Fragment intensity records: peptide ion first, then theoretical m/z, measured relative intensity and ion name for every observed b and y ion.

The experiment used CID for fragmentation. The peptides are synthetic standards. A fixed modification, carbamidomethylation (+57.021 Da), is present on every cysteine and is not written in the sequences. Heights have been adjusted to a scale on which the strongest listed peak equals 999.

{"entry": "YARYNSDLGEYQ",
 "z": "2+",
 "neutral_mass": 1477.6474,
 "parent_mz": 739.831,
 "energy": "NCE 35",
 "ms2": [[235.108, 6, "b2"], [310.140, 490, "y2"], [378.177, 1, "b6 2+"], [391.209, 67, "b3"], [439.182, 20, "y3"], [492.233, 3, "b8 2+"], [496.204, 200, "y4"], [520.743, 8, "b9 2+"], [554.272, 40, "b4"], [585.265, 119, "b10 2+"], [609.288, 175, "y5"], [622.781, 22, "y10 2+"], [658.299, 184, "y11 2+"], [666.796, 368, "b11 2+"], [668.315, 133, "b5"], [724.315, 57, "y6"], [755.347, 92, "b6"], [811.347, 83, "y7"], [870.374, 218, "b7"], [925.390, 34, "y8"], [983.458, 659, "b8"], [1040.480, 139, "b9"], [1088.453, 69, "y9"], [1169.522, 999, "b10"], [1244.554, 33, "y10"], [1315.591, 28, "y11"], [1332.585, 586, "b11"]]}

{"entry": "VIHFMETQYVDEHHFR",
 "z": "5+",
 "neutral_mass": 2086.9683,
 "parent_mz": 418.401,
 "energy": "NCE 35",
 "ms2": [[175.119, 29, "y1"], [199.440, 9, "y4 3+"], [213.160, 18, "b2"], [230.127, 39, "y3 2+"], [242.454, 7, "y5 3+"], [249.147, 15, "b4 2+"], [280.796, 39, "y6 3+"], [298.656, 119, "y4 2+"], [322.187, 80, "y2"], [350.219, 11, "b3"], [363.178, 96, "y5 2+"], [368.174, 141, "y8 3+"], [379.189, 22, "b6 2+"], [420.691, 13, "y6 2+"], [429.713, 166, "b7 2+"], [444.542, 11, "y10 3+"], [459.246, 157, "y3"], [470.225, 999, "y7 2+"], [487.557, 5, "y11 3+"], [493.742, 509, "b8 2+"], [497.287, 9, "b4"], [531.237, 19, "y12 3+"], [551.757, 968, "y8 2+"], [575.273, 374, "b9 2+"], [580.260, 10, "y13 3+"], [589.603, 1, "b14 3+"], [596.305, 28, "y4"], [615.786, 4, "y9 2+"], [628.328, 16, "b5"], [638.626, 4, "b15 3+"], [663.641, 2, "y15 3+"], [666.310, 9, "y10 2+"], [682.321, 4, "b11 2+"], [725.348, 3, "y5"], [746.842, 1, "b12 2+"], [757.370, 34, "b6"], [796.352, 1, "y12 2+"], [840.375, 5, "y6"], [858.418, 4, "b7"], [986.476, 34, "b8"], [1149.540, 1, "b9"]]}

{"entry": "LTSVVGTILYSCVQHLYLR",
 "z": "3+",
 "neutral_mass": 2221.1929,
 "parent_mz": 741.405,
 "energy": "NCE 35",
 "ms2": [[215.139, 19, "b2"], [226.137, 1, "y3 2+"], [288.203, 18, "y2"], [302.171, 10, "b3"], [351.208, 22, "y5 2+"], [401.239, 30, "b4"], [415.238, 18, "y6 2+"], [451.266, 24, "y3"], [500.308, 63, "b5"], [544.787, 19, "y8 2+"], [557.329, 30, "b6"], [564.350, 22, "y4"], [588.303, 71, "y9 2+"], [658.377, 94, "b7"], [669.835, 188, "y10 2+"], [701.409, 37, "y5"], [726.377, 203, "y11 2+"], [771.461, 25, "b8"], [782.919, 33, "y12 2+"], [829.468, 23, "y6"], [829.932, 23, "b15 2+"], [833.443, 115, "y13 2+"], [861.953, 752, "y14 2+"], [884.545, 21, "b9"], [886.474, 20, "b16 2+"], [911.488, 606, "y15 2+"], [928.536, 20, "y7"], [961.022, 97, "y16 2+"], [968.006, 33, "b17 2+"], [1004.538, 999, "y17 2+"], [1024.548, 11, "b18 2+"], [1047.609, 21, "b10"], [1055.062, 45, "y18 2+"], [1088.567, 4, "y8"], [1134.641, 5, "b11"], [1175.599, 1, "y9"], [1294.671, 1, "b12"], [1338.662, 6, "y10"], [1393.740, 1, "b13"], [1451.746, 4, "y11"]]}

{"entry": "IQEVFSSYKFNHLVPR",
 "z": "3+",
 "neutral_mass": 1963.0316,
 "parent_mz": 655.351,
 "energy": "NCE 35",
 "ms2": [[186.124, 1, "y3 2+"], [242.150, 80, "b2"], [272.172, 30, "y2"], [311.195, 9, "y5 2+"], [368.217, 4, "y6 2+"], [371.193, 100, "b3"], [371.240, 100, "y3"], [441.751, 18, "y7 2+"], [470.261, 26, "b4"], [484.324, 38, "y4"], [541.779, 19, "b9 2+"], [587.330, 28, "y9 2+"], [615.314, 9, "b10 2+"], [621.383, 25, "y5"], [630.846, 60, "y10 2+"], [672.335, 7, "b11 2+"], [674.362, 94, "y11 2+"], [704.361, 5, "b6"], [735.426, 18, "y6"], [740.865, 26, "b12 2+"], [747.896, 355, "y12 2+"], [791.393, 4, "b7"], [797.407, 258, "b13 2+"], [797.430, 258, "y13 2+"], [846.941, 57, "b14 2+"], [861.952, 999, "y14 2+"], [882.494, 21, "y7"], [895.467, 8, "b15 2+"], [925.981, 91, "y15 2+"], [954.457, 4, "b8"], [1010.589, 4, "y8"], [1082.552, 2, "b9"], [1173.653, 1, "y9"], [1260.685, 3, "y10"], [1343.663, 2, "b11"], [1347.717, 1, "y11"]]}

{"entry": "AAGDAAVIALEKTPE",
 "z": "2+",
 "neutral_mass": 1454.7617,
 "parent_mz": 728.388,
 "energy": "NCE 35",
 "ms2": [[245.113, 348, "y2"], [315.130, 4, "b4"], [346.161, 52, "y3"], [386.167, 4, "b5"], [394.213, 1, "y7 2+"], [457.204, 13, "b6"], [474.256, 55, "y4"], [500.290, 2, "y9 2+"], [555.811, 7, "b12 2+"], [556.273, 39, "b7"], [571.327, 3, "y11 2+"], [603.298, 60, "y5"], [606.335, 24, "b13 2+"], [654.862, 37, "b14 2+"], [657.351, 8, "y13 2+"], [669.357, 46, "b8"], [692.870, 8, "y14 2+"], [716.383, 30, "y6"], [740.394, 30, "b9"], [787.420, 60, "y7"], [853.478, 55, "b10"], [900.504, 59, "y8"], [982.520, 89, "b11"], [999.572, 19, "y9"], [1070.609, 9, "y10"], [1110.615, 106, "b12"], [1141.646, 6, "y11"], [1211.663, 999, "b13"], [1256.673, 1, "y12"], [1308.716, 1, "b14"], [1313.695, 1, "y13"]]}

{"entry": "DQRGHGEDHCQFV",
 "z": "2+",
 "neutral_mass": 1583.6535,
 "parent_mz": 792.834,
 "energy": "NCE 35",
 "ms2": [[244.093, 3, "b2"], [265.155, 5, "y2"], [326.152, 1, "b6 2+"], [393.213, 14, "y3"], [400.194, 38, "b3"], [403.169, 1, "y6 2+"], [448.186, 6, "b8 2+"], [457.215, 21, "b4"], [467.690, 13, "y7 2+"], [496.201, 5, "y8 2+"], [516.716, 39, "b9 2+"], [553.244, 73, "y4"], [564.730, 5, "y9 2+"], [593.241, 12, "y10 2+"], [594.274, 225, "b5"], [596.731, 68, "b10 2+"], [651.296, 110, "b6"], [660.760, 552, "b11 2+"], [671.291, 88, "y11 2+"], [690.303, 567, "y5"], [734.295, 822, "b12 2+"], [735.321, 999, "y12 2+"], [780.338, 266, "b7"], [805.330, 87, "y6"], [895.365, 649, "b8"], [934.372, 24, "y7"], [991.394, 160, "y8"], [1032.424, 212, "b9"], [1128.453, 30, "y9"], [1185.474, 65, "y10"], [1192.455, 38, "b10"], [1320.513, 3, "b11"], [1341.575, 9, "y11"]]}

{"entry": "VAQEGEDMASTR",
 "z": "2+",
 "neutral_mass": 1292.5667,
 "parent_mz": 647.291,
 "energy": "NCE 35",
 "ms2": [[276.167, 83, "y2"], [299.171, 139, "b3"], [363.199, 405, "y3"], [405.177, 1, "y7 2+"], [428.214, 228, "b4"], [434.236, 327, "y4"], [485.235, 49, "b5"], [498.209, 8, "y9 2+"], [562.238, 999, "y10 2+"], [565.276, 216, "y5"], [597.756, 222, "y11 2+"], [614.278, 121, "b6"], [680.303, 408, "y6"], [729.305, 98, "b7"], [809.346, 208, "y7"], [860.345, 106, "b8"], [866.367, 946, "y8"], [931.383, 205, "b9"], [995.410, 631, "y9"], [1018.415, 49, "b10"], [1119.462, 19, "b11"], [1123.468, 87, "y10"], [1194.505, 21, "y11"]]}